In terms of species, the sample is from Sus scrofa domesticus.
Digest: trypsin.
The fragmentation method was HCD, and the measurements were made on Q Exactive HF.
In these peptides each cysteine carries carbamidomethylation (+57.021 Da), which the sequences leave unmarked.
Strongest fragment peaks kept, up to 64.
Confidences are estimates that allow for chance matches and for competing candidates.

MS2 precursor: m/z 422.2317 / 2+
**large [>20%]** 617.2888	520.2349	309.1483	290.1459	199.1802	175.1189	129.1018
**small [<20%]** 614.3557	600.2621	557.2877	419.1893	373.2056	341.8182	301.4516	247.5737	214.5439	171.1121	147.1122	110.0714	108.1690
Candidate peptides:
1. ILPTEDR, probability 0.99
PTMs: none
Theoretical neutral mass: 842.4498 Da
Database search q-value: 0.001
Observed mass: 842.449 Da
Order not fixed by the main ion series: none
Matched peaks: 617.29 (y5) | 309.15 (y5++) | 520.23 (y4) | 199.18 (a2) | 175.12 (y1) | 290.15 (y2) | 419.19 (y3) | 600.26 (y5-NH3)